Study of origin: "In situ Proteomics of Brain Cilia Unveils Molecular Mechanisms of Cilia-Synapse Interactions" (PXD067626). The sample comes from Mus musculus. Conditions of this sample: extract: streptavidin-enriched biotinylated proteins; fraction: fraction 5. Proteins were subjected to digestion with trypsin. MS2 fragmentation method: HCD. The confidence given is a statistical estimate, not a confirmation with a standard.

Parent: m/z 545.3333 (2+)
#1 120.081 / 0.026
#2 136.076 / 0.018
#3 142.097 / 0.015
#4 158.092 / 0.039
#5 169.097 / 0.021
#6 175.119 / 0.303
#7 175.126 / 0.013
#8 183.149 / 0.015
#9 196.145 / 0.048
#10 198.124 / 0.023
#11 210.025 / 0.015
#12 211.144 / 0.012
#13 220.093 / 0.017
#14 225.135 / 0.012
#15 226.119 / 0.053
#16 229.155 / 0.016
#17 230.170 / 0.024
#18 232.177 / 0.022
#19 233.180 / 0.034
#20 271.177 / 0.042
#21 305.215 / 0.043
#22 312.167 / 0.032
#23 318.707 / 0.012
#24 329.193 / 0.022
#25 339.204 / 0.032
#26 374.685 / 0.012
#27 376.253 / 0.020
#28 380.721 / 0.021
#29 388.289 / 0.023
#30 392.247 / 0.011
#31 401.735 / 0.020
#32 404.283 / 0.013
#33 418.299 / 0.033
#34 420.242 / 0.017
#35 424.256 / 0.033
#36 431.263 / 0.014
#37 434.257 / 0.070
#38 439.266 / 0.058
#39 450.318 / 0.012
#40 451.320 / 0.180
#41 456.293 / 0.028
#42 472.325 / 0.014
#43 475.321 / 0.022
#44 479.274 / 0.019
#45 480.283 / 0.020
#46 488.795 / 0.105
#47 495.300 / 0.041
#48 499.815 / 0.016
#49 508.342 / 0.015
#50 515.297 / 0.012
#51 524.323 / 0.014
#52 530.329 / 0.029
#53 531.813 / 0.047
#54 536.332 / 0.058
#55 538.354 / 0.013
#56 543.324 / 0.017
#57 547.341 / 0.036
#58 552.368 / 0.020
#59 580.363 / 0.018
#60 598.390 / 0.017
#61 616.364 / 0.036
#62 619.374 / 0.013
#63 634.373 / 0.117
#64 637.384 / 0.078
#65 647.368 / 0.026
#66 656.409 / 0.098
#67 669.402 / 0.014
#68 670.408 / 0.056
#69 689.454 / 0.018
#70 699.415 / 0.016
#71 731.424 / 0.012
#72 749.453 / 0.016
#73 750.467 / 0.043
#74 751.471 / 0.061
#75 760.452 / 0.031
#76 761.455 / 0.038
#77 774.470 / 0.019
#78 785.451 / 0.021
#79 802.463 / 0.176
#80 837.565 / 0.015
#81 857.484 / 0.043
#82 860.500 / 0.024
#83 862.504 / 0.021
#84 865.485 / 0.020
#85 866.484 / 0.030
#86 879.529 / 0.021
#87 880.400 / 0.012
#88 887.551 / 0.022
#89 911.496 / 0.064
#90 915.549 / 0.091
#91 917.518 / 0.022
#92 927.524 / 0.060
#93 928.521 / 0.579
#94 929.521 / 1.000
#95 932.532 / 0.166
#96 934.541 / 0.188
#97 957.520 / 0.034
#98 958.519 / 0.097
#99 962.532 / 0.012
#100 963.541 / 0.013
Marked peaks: y1 +R (175.119) | y4 +PAL (456.293) | y5 +S (543.324) | y6 +L (656.409) | b1 +(tmtpro)-E (434.257) | b2 +L (547.341) | b3 +S (634.373) | b4 +P (731.424) | b5 +A (802.463) | b6 +L (915.549) | y1-NH3 (158.092) | y2-NH3 (271.177) | y4-NH3 (439.266) | b3-H2O (616.364) | a5 (774.470) | a6 (887.551) | precursor-H2O++ (536.332) | cleaved tag (305.215)
Assignment: (tmtpro)-ELSPALR (prob. 0.98)
PTMs: a TMTpro tag on the N-terminus | Formula: C42[13C]7H85N11[15N]2O14 | Precursor error: +0.5 ppm | Bonds covered: 6 of 6 | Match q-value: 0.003